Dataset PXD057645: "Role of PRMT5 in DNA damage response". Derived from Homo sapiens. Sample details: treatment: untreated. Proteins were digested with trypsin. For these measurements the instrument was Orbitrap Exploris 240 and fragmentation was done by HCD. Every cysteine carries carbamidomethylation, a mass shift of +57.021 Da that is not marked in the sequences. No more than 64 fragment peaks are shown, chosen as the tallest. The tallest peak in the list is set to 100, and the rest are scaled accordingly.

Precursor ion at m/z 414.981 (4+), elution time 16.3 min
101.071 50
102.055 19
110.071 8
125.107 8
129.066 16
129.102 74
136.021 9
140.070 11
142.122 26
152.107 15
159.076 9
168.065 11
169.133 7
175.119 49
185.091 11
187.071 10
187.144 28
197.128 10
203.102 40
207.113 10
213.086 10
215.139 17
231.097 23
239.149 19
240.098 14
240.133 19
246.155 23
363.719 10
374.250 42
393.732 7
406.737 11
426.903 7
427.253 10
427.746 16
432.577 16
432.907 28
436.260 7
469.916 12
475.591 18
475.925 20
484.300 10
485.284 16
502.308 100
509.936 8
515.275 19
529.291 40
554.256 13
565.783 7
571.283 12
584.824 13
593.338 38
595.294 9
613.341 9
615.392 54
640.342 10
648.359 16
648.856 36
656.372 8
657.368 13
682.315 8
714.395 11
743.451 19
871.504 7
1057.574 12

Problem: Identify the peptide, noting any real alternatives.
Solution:
1. LTEQKGEQQIQKAR (confidence 99%)

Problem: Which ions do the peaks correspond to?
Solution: 101.071 -> imm Q; 102.055 -> imm E; 159.076 -> int GE-CO; 175.119 -> y1; 187.071 -> int GE; 187.144 -> a2; 197.128 -> b2-H2O; 203.102 -> int TE-CO; 213.086 -> int TE-H2O; 215.139 -> b2; 231.097 -> int TE; 246.155 -> y2; 363.719 -> y6-NH3^2; 374.250 -> y3; 427.746 -> y7-NH3^2; 436.260 -> y7^2; 484.300 -> y4-H2O; 485.284 -> y4-NH3; 502.308 -> y4; 515.275 -> y13^3; 529.291 -> y9^2; 584.824 -> y10-NH3^2; 593.338 -> y10^2; 615.392 -> y5; 648.359 -> y11-H2O^2; 648.856 -> y11-NH3^2; 743.451 -> y6; 871.504 -> y7; 1057.574 -> y9

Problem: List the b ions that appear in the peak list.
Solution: b2.

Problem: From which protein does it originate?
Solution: FACT complex subunit SPT16 (SUPT16H, Q9Y5B9), residues 493 to 506.